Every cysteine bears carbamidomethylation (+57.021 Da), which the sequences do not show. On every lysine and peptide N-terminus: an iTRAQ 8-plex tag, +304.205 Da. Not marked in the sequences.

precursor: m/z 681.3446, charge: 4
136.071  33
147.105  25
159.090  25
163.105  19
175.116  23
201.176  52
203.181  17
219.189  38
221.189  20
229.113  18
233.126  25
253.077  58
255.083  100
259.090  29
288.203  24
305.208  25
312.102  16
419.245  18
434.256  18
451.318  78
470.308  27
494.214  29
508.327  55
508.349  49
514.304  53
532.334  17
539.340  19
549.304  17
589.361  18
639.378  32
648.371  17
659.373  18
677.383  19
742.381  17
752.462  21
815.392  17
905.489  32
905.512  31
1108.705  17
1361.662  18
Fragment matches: 175.116 -> y1; 288.203 -> y2; 514.304 -> y4; 815.392 -> y7; 677.383 -> b4; 905.489 -> b6; 659.373 -> b4-H2O
Top hit: VDGTVEIPYISDENAGEDPELR 90%
Modified residues: only the fixed ones; Formula: C110[13C]7H184N29[15N]O44; Precursor error: +7.5 ppm; Matched intensity: 16%; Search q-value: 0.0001; Precursor neutral mass: 2721.349 Da; Stretches of unproven order: V1-T4, V5-E6, I7-A15, G16-D18, P19-E20

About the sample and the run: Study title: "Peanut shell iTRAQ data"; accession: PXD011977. The sample was obtained from Arachis hypogaea. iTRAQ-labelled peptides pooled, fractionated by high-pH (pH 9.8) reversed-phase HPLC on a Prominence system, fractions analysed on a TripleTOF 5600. Conditions of this sample: run type: fraction series; material: shell; extract: high-pH reversed-phase peptide fraction; itraq channels: mixed treatment conditions. Proteins were proteolysed with trypsin. The instrument used was TripleTOF 5600.